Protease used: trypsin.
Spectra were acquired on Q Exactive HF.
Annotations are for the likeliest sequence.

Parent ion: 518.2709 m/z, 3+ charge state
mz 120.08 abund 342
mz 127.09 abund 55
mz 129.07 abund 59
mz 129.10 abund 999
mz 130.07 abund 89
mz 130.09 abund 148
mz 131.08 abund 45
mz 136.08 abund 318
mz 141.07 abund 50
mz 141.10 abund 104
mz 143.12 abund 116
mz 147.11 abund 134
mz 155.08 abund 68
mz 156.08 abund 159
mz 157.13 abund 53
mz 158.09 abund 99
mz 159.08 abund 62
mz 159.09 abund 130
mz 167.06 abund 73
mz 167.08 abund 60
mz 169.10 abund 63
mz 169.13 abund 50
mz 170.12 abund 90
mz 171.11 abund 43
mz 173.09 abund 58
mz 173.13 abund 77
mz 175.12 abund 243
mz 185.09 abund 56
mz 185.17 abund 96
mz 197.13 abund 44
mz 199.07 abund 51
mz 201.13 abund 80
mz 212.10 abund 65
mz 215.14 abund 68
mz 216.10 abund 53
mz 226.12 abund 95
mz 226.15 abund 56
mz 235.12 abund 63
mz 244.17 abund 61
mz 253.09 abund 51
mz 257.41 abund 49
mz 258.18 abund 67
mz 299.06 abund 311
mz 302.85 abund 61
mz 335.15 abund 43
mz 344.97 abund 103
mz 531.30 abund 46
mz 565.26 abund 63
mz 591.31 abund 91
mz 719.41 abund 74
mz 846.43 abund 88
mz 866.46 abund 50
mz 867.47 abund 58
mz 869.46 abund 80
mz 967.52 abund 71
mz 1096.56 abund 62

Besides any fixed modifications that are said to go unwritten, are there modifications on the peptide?
No modifications to list.

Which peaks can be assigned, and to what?
120.08: imm F; 129.07: b(2)+; 158.09: y(1)-NH3+; 175.12: y(1)+; 591.31: y(5)+; 719.41: y(6)+; 866.46: y(7)+; 967.52: y(8)+; 1096.56: y(9)+

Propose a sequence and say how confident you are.
GAISQETFKEVSTR
Estimated probability: 99%

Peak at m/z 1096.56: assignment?
m/z 1096.56, ion y(9)+, the last 9 residues (ETFKEVSTR), charge 1+.

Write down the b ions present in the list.
b2.

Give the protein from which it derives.
60S ribosomal protein L27 (AFUA_1G06340, Q4WJD7, Aspergillus fumigatus), residues 144 to 157.

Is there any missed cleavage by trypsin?
1 skipped, after K9.